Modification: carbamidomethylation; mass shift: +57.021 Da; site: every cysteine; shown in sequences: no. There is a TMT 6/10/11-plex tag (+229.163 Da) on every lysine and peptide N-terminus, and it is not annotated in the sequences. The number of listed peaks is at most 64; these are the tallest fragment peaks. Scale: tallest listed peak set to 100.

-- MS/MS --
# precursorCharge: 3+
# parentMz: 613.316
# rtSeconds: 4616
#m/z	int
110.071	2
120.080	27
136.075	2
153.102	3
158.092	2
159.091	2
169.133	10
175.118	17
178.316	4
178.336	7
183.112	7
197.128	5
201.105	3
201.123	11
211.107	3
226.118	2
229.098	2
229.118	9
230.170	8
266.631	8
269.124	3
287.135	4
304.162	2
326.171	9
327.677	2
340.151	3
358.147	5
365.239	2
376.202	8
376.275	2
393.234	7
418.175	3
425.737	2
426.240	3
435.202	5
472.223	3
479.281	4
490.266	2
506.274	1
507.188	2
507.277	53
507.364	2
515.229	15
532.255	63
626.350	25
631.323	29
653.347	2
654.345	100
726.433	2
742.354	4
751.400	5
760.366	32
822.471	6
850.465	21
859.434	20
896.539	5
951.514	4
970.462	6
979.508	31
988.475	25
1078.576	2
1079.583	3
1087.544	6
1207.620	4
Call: YNFPVEVEVPMER [almost certain]
Mods: only the fixed ones
Formula: C81[13C]4H129N18[15N]O24S
Monoisotopic mass: 1836.9283 Da
Matched intensity: 89%
Backbone bonds with an ion: 12 of 12
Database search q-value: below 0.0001
From protein: DNA-dependent protein kinase catalytic subunit (PRKDC, P78527)
Position in protein: 1988-2000
Peaks accounted for:
- 120.080: imm. F
- 136.075: imm. Y
- 158.092: y1-NH3+
- 169.133: int(PV-CO)
- 175.118: y1+
- 197.128: int(PV)
- 201.123: int(VE-CO)
- 211.107: int(VE-H2O)
- 229.118: int(VE)
- 230.170: intact tag
- 266.631: y4++
- 287.135: y2-NH3+
- 304.162: y2+
- 326.171: int(PVE)
- 365.239: a1+
- 393.234: b1+
- 418.175: y3-NH3+
- 435.202: y3+
- 479.281: a2+
- 507.277: b2+
- 515.229: y4-NH3+
- 532.255: y4+
- 626.350: a3+
- 631.323: y5+
- 653.347: int(PVEVEV)
- 654.345: b3+
- 742.354: y6-H2O+
- 751.400: b4+
- 760.366: y6+
- 822.471: a5+
- 850.465: b5+
- 859.434: y7+
- 951.514: a6+
- 970.462: y8-H2O+
- 979.508: b6+
- 988.475: y8+
- 1078.576: b7+
- 1079.583: b7+ 13C
- 1087.544: y9+
- 1207.620: b8+

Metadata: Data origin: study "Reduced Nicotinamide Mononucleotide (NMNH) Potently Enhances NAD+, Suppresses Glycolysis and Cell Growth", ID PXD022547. The sample was prepared from Homo sapiens. Experimental condition: material: cultured cells. Digest: trypsin. Run on Orbitrap Fusion Lumos, fragmented with HCD.